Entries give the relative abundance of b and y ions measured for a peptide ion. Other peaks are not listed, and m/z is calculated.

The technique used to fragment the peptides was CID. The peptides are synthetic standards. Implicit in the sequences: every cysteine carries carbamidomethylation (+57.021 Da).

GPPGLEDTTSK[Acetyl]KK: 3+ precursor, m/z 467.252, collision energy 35
155.081   0.040 "b(2)" / 367.724   0.010 "y(6)(2+)" / 574.812   0.070 "y(10)(2+)" / 623.338   1.000 "y(11)(2+)"

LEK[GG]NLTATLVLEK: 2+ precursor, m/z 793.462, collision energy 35
243.134   0.020 "b(2)" / 276.155   0.030 "y(2)" / 389.239   0.190 "y(3)" / 485.272   0.260 "b(3)" / 488.308   0.130 "y(4)" /
599.315   0.080 "b(4)" / 601.392   0.090 "y(5)" / 655.888   0.010 "b(11)(2+)" / 672.398   1.000 "y(11)(2+)" / 702.440   0.190 "y(6)" /
712.399   0.220 "b(5)" / 720.409   0.020 "b(12)(2+)" / 736.920   0.140 "y(12)(2+)" / 773.477   0.250 "y(7)" / 813.446   0.060 "b(6)" /
874.524   0.640 "y(8)" / 884.484   0.080 "b(7)" / 985.531   0.040 "b(8)" / 987.608   0.270 "y(9)" / 1098.615   0.070 "b(9)" /
1101.651   0.470 "y(10)" / 1197.684   0.180 "b(10)" / 1310.768   0.060 "b(11)" / 1343.789   0.050 "y(11)" / 1439.810   0.050 "b(12)"

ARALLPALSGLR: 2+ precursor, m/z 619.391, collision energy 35
175.119   0.030 "y(1)" / 228.146   0.120 "b(2)" / 299.183   0.040 "b(3)" / 345.224   0.030 "y(3)" / 347.224   0.020 "b(7)(2+)" /
357.219   0.030 "y(7)(2+)" / 403.766   0.030 "b(8)(2+)" / 412.267   0.060 "b(4)" / 413.761   0.010 "y(8)(2+)" / 432.257   0.050 "y(4)" /
447.282   0.050 "b(9)(2+)" / 475.793   0.020 "b(10)(2+)" / 505.821   0.010 "y(10)(2+)" / 525.351   0.290 "b(5)" / 532.335   0.020 "b(11)(2+)" /
545.341   0.490 "y(5)" / 583.872   0.050 "y(11)(2+)" / 693.441   0.130 "b(7)" / 713.430   1.000 "y(7)" / 806.525   0.200 "b(8)" /
826.515   0.230 "y(8)" / 893.557   0.120 "b(9)" / 939.599   0.220 "y(9)" / 950.578   0.180 "b(10)" / 1010.636   0.740 "y(10)" /
1063.662   0.240 "b(11)"

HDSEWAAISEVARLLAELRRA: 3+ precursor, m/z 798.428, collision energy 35
235.088   0.013 "b(4)(2+)" / 253.093   0.141 "b(2)" / 258.174   0.013 "y(4)(2+)" / 340.125   0.013 "b(3)" / 469.168   0.064 "b(4)" /
515.341   0.064 "y(4)" / 634.401   0.077 "y(11)(2+)" / 644.384   0.013 "y(5)" / 655.247   0.051 "b(5)" / 698.923   0.026 "y(12)(2+)" /
715.421   0.064 "y(6)" / 726.284   0.090 "b(6)" / 726.847   0.051 "b(13)(2+)" / 742.439   0.141 "y(13)(2+)" / 783.389   0.103 "b(14)(2+)" /
828.505   0.013 "y(7)" / 834.499   0.141 "y(15)(2+)" / 839.931   0.051 "b(15)(2+)" / 870.018   0.192 "y(16)(2+)" / 875.450   0.026 "b(16)(2+)" /
910.405   0.051 "b(8)" / 939.971   0.077 "b(17)(2+)" / 941.589   0.026 "y(8)" / 963.058   0.398 "y(17)(2+)" / 997.437   0.077 "b(9)" /
1027.579   0.218 "y(18)(2+)" / 1071.095   1.000 "y(19)(2+)" / 1074.563   0.051 "b(19)(2+)" / 1128.608   0.475 "y(20)(2+)"

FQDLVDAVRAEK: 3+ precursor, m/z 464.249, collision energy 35
276.134   0.210 "b(2)" / 337.203   0.110 "y(6)(2+)" / 391.161   0.040 "b(3)" / 500.793   0.140 "y(9)(2+)" / 504.245   0.010 "b(4)" /
558.306   1.000 "y(10)(2+)" / 622.336   0.110 "y(11)(2+)" / 622.817   0.140 "b(11)(2+)" / 718.341   0.010 "b(6)" / 788.426   0.020 "y(7)"

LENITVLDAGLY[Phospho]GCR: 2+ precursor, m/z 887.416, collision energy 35
335.150   0.020 "y(2)" / 357.177   0.090 "b(3)" / 392.171   0.140 "y(3)" / 470.261   0.100 "b(4)" / 496.189   0.040 "y(8)(2+)" /
552.731   0.030 "y(9)(2+)" / 571.309   0.070 "b(5)" / 602.265   0.070 "y(10)(2+)" / 635.201   0.340 "y(4)" / 652.789   0.280 "y(11)(2+)" /
670.377   0.240 "b(6)" / 709.331   0.040 "y(12)(2+)" / 748.285   0.270 "y(5)" / 766.352   0.240 "y(13)(2+)" / 783.461   0.190 "b(7)" /
805.306   0.660 "y(6)" / 830.874   0.120 "y(14)(2+)" / 876.343   0.290 "y(7)" / 898.488   0.060 "b(8)" / 969.525   0.190 "b(9)" /
991.370   0.570 "y(8)" / 1026.547   0.110 "b(10)" / 1104.454   1.000 "y(9)" / 1139.631   0.150 "b(11)" / 1203.523   0.290 "y(10)" /
1304.570   0.350 "y(11)" / 1382.660   0.140 "b(12)" / 1417.655   0.050 "y(12)" / 1531.698   0.040 "y(13)" / 1599.712   0.050 "b(14)"

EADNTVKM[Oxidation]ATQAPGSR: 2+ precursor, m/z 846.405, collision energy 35
262.151   0.010 "y(2)" / 319.172   0.030 "y(3)" / 394.206   0.050 "y(8)(2+)" / 416.225   0.880 "y(4)" / 430.157   0.010 "b(4)" /
467.724   0.030 "y(9)(2+)" / 487.262   0.670 "y(5)" / 488.724   0.060 "b(9)(2+)" / 531.205   0.170 "b(5)" / 531.772   0.020 "y(10)(2+)" /
581.306   0.090 "y(11)(2+)" / 603.277   0.010 "b(11)(2+)" / 615.321   0.250 "y(6)" / 630.273   0.190 "b(6)" / 631.830   0.070 "y(12)(2+)" /
638.796   0.030 "b(12)(2+)" / 687.322   0.020 "b(13)(2+)" / 688.851   1.000 "y(13)(2+)" / 716.369   0.510 "y(7)" / 746.365   0.250 "y(14)(2+)" /
758.368   0.030 "b(7)" / 781.883   0.180 "y(15)(2+)" / 787.406   0.600 "y(8)" / 905.403   0.100 "b(8)" / 934.441   0.980 "y(9)" /
976.440   0.050 "b(9)" / 1062.536   0.880 "y(10)" / 1077.488   0.040 "b(10)" / 1161.604   0.300 "y(11)" / 1205.547   0.160 "b(11)" /
1262.652   0.010 "y(12)" / 1276.584   0.240 "b(12)" / 1376.695   0.010 "y(13)" / 1517.690   0.070 "b(15)"

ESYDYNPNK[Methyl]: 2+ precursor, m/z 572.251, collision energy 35
217.082   0.020 "b(2)" / 275.171   0.030 "y(2)" / 372.224   1.000 "y(3)" / 380.145   0.010 "b(3)" / 382.682   0.010 "y(6)(2+)" /
464.214   0.180 "y(7)(2+)" / 486.267   0.930 "y(4)" / 495.172   0.050 "b(4)" / 507.730   0.040 "y(8)(2+)" / 649.330   0.300 "y(5)" /
658.235   0.040 "b(5)" / 764.357   0.190 "y(6)" / 772.278   0.060 "b(6)" / 869.331   0.020 "b(7)" / 927.421   0.160 "y(7)" /
983.374   0.030 "b(8)"

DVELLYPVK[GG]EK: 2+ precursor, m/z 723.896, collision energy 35
215.103   0.020 "b(2)" / 276.155   0.020 "y(2)" / 344.145   0.160 "b(3)" / 439.243   0.030 "y(6)(2+)" / 457.229   0.350 "b(4)" /
518.293   0.060 "y(3)" / 552.327   0.070 "y(8)(2+)" / 570.313   0.360 "b(5)" / 586.322   0.010 "b(9)(2+)" / 616.848   0.130 "y(9)(2+)" /
617.362   0.060 "y(4)" / 650.843   0.010 "b(10)(2+)" / 666.382   0.040 "y(10)(2+)" / 714.414   1.000 "y(5)" / 733.377   0.120 "b(6)" /
830.429   0.020 "b(7)" / 877.478   0.840 "y(6)" / 929.498   0.020 "b(8)" / 990.562   0.240 "y(7)" / 1103.646   0.080 "y(8)" /
1171.636   0.020 "b(9)" / 1232.688   0.020 "y(9)" / 1300.678   0.010 "b(10)"